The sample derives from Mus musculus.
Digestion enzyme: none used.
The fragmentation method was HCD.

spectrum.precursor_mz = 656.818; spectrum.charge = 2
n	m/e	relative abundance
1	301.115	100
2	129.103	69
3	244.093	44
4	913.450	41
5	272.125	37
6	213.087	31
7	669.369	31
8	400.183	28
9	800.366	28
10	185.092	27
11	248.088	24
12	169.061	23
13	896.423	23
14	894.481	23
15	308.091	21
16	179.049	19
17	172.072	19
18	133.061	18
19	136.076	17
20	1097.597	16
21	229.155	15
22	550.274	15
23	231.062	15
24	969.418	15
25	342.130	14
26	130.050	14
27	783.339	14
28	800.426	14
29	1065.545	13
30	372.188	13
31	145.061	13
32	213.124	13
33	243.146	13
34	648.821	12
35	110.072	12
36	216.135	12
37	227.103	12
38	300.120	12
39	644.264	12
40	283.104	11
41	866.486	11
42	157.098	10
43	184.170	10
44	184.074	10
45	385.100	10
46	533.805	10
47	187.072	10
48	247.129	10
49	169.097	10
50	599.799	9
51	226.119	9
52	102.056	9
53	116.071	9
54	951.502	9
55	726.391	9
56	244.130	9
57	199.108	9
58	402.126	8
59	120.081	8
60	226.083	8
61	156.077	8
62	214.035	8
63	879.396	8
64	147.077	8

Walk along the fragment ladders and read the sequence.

At charge 2+, a precursor m/z of 656.818 gives a neutral mass of 1311.621 Da.

From a start of water plus a proton (19.018), the y ions read from the C-terminal end:
y2 248.088: +229.070 = a gap that could be D + N
y 644.264: +396.176 = an open gap
y 800.366: +156.102 = R
y 913.450: +113.084 = L/I
Remainder from the last y ion to MH+: 399.18 = an open gap

The b ladder begins at 1.007 (a proton) and is read from the N-terminus:
b1 130.050: +129.043 = a gap consistent with E
b2 187.072: +57.022 = G
b3 244.093: +57.021 = G
b4 301.115: +57.022 = G
b5 400.183: +99.068 = V
b7 669.369: +269.186 = a gap that could be L/I + R
b8 726.391: +57.022 = G
b10 894.481: +168.090 = a gap that could be A + P
b11 951.502: +57.021 = G
b12 1065.545: +114.043 = N
Remainder from the last b ion to MH+ minus water: 229.07 = a gap that could be D + N

Reading, N- to C-terminus: [129.043]GGGVLRG[168.090]GN[229.070] (unresolved stretches are given as masses). I and L are not distinguished.

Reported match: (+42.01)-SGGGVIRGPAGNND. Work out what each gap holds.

The gap of 129.043 is (+42.01)-S, calculated 129.043.
The gap of 168.090 is PA, calculated 168.090.
The gap of 229.070 is ND, calculated 229.070.
The peptide's calculated mass is 1311.617 Da.

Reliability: 99%
Peak labels: 102.056: a1 | 129.103: int. GV-CO | 130.050: b1 | 157.098: int. GV | 169.061: b2-H2O | 169.097: int. PA | 172.072: int. GN | 187.072: b2 | 226.083: b3-H2O | 226.119: int. GPA | 231.062: y2-NH3 | 244.093: b3 | 248.088: y2 | 283.104: b4-H2O | 301.115: b4 | 372.188: a5 | 400.183: b5 | 402.126: y4-NH3 | 644.264: y7 | 669.369: b7 | 726.391: b8 | 783.339: y8-NH3 | 800.366: y8 | 866.486: a10 | 894.481: b10 | 896.423: y9-NH3 | 913.450: y9 | 951.502: b11 | 1065.545: b12